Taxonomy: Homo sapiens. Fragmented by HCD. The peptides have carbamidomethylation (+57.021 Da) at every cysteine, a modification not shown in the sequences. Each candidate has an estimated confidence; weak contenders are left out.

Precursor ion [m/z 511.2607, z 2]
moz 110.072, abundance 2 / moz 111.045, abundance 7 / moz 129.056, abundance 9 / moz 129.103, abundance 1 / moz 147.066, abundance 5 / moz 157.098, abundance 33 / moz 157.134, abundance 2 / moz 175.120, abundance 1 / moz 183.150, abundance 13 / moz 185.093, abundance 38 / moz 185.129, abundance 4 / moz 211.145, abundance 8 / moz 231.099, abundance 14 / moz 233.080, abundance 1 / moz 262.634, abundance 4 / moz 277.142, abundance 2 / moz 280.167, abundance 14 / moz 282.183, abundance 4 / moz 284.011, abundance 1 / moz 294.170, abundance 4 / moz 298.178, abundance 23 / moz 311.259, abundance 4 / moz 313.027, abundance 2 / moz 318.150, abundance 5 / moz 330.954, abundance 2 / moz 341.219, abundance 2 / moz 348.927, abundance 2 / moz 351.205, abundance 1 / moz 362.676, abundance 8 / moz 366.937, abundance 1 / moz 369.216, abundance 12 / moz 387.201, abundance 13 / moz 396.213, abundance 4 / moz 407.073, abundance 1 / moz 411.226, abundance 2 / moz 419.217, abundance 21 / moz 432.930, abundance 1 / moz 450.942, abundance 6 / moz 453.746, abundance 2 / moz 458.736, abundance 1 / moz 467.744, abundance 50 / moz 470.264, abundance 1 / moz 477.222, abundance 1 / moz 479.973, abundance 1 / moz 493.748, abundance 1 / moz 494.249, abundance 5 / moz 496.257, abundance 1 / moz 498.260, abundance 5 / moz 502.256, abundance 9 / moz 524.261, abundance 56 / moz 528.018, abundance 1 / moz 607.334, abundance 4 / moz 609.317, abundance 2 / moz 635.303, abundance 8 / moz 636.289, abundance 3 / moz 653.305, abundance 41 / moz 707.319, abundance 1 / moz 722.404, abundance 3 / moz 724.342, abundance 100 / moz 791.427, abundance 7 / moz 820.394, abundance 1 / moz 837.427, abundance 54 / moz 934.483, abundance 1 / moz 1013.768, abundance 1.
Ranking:
1. SPLAEHRPD, probability 0.99
Modifications: none
Calculated monoisotopic mass: 1020.4989 Da
Mass error: +7.8 ppm
Intensity explained: 88%
Protein match: Breast cancer anti-estrogen resistance protein 3 (BCAR3, O75815)
Order not fixed by the main ion series: P8-D9
Peak identities:
724.342: y6
524.261: y4
837.427: y7
467.744: y8(2+)
653.305: y5
185.093: b2
157.098: a2
298.178: b3
419.217: y7(2+)
231.099: y2
280.167: b3-18
183.150: int(PL-28)
387.201: y3
369.216: b4
502.256: p-18(2+)
211.145: int(PL)
362.676: y6(2+)
791.427: b7
318.150: y5-18(2+)
494.249: int(AEHR)
498.260: b5
282.183: int(PLA)
396.213: b7(2+)
294.170: int(HR)
185.129: int(LA)
262.634: y4(2+)
341.219: a4
110.072: immonium H
411.226: int(PLAE)
157.134: int(LA-28)
707.319: y6-17
458.736: y8-18(2+)
351.205: b4-18
934.483: y8
470.264: a5
820.394: y7-17